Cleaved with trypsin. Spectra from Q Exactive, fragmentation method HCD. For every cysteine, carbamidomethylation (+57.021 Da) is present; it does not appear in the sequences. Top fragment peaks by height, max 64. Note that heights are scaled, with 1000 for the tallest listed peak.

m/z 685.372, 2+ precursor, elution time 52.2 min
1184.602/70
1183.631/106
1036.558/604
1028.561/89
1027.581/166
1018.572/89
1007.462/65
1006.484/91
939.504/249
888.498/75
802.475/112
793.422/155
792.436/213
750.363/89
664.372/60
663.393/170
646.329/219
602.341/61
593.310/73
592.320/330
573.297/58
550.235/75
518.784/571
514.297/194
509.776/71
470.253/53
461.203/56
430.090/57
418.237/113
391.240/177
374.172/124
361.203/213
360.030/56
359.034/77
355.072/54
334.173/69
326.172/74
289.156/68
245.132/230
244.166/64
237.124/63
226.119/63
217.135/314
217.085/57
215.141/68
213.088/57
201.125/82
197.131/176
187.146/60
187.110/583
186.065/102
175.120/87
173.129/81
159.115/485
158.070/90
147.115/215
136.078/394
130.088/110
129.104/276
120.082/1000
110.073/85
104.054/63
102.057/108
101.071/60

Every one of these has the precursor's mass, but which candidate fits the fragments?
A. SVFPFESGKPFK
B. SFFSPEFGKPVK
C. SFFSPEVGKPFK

A. The matched b and y ions number 11 for A, 1 for B and 2 for C.

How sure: 99%
Peak identities:
| m/z | ion |
|---|---|
| 102.057 | imm. E |
| 120.082 | imm. F |
| 129.104 | y1-H2O |
| 130.088 | y1-NH3 |
| 147.115 | y1 |
| 159.115 | a2 |
| 187.110 | b2 |
| 217.085 | int. ES |
| 217.135 | int. FP-CO |
| 245.132 | int. FP |
| 391.240 | y3 |
| 470.253 | y8++ |
| 509.776 | y9-H2O++ |
| 518.784 | y9++ |
| 592.320 | y10++ |
| 646.329 | int. PFESGK |
| 663.393 | y6 |
| 792.436 | y7 |
| 939.504 | y8 |
| 1036.558 | y9 |
| 1183.631 | y10 |